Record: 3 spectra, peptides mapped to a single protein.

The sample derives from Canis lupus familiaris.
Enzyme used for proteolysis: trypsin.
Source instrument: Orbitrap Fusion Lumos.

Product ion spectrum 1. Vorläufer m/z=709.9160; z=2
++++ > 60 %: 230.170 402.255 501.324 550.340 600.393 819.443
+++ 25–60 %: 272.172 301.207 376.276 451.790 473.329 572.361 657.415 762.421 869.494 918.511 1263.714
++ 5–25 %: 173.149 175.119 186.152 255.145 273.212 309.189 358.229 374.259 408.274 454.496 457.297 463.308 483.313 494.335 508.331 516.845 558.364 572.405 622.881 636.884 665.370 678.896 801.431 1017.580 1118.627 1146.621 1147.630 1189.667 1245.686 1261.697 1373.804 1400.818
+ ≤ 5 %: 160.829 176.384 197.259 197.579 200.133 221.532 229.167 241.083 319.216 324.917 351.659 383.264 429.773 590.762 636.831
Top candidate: [TMT6plex]-ATVVGPDSSK[TMT6plex]
Estimated probability: 99%
Other possibilities: -
Fragment matches: 376.28 = y1 | 463.31 = y2 | 550.34 = y3 | 665.37 = y4 | 762.42 = y5 | 819.44 = y6 | 918.51 = y7 | 1017.58 = y8 | 1118.63 = y9 | 301.21 = b1 | 402.26 = b2 | 501.32 = b3 | 600.39 = b4 | 657.42 = b5 | 869.49 = b7 | 801.43 = y6-H2O | 483.31 = b3-H2O | 273.21 = a1 | 374.26 = a2 | 473.33 = a3 | 230.17 = tag ion

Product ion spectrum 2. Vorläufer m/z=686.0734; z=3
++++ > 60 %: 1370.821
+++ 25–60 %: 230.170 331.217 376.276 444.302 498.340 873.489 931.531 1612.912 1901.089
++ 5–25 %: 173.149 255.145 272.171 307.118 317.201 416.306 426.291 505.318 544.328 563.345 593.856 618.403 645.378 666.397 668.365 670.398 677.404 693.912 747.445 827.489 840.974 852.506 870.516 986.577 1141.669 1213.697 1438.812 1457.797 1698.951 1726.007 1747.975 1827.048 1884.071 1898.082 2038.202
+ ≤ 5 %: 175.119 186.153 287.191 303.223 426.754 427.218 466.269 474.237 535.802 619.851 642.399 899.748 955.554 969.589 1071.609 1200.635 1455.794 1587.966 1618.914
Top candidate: [TMT6plex]-TIPELSVRPSELEK[TMT6plex]
Estimated probability: 99%
Other possibilities: -
Fragment matches: 376.28 = y1 | 505.32 = y2 | 618.40 = y3 | 747.45 = y4 | 931.53 = y6 | 466.27 = y6(2+) | 593.86 = y8(2+) | 693.91 = y10(2+) | 1612.91 = y12 | 1726.01 = y13 | 331.22 = b1 | 444.30 = b2 | 670.40 = b4 | 870.52 = b6 | 969.59 = b7 | 563.35 = b8(2+) | 1438.81 = b11 | 840.97 = b13(2+) | 535.80 = y7-NH3(2+) | 426.29 = b2-H2O | 852.51 = b6-H2O | 303.22 = a1 | 416.31 = a2 | 642.40 = a4 | 427.22 = int(PELS) | 230.17 = tag ion

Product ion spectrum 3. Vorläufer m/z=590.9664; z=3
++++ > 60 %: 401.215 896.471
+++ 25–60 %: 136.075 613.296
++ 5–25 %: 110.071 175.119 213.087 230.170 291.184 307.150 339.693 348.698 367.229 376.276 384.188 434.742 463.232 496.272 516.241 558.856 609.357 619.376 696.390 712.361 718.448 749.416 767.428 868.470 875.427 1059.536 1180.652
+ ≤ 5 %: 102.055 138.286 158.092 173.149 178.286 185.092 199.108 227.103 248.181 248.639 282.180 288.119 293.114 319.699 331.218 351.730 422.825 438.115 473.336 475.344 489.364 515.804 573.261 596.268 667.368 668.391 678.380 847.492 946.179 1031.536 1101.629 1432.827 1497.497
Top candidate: [TMT6plex]-HELSAEYVPDPER
Estimated probability: 99%
Other possibilities: -
Fragment matches: 175.12 = y1 | 401.22 = y3 | 516.24 = y4 | 613.30 = y5 | 307.15 = y5(2+) | 712.36 = y6 | 875.43 = y7 | 367.23 = b1 | 496.27 = b2 | 248.64 = b2(2+) | 609.36 = b3 | 696.39 = b4 | 348.70 = b4(2+) | 767.43 = b5 | 896.47 = b6 | 1059.54 = b7 | 158.09 = y1-NH3 | 384.19 = y3-NH3 | 596.27 = y5-NH3 | 573.26 = y10-NH3(2+) | 678.38 = b4-H2O | 339.69 = b4-H2O(2+) | 749.42 = b5-H2O | 668.39 = a4 | 868.47 = a6 | 1031.54 = a7 | 185.09 = int(PD-CO) | 199.11 = int(PE-CO) | 213.09 = int(PD) | 227.10 = int(PE) | 288.12 = int(SAE) | 293.11 = int(EY) | 102.06 = imm. E | 110.07 = imm. H | 136.08 = imm. Y | 230.17 = tag ion

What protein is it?
Protein RRP5 homolog (PDCD11, A0A8P0SFM0).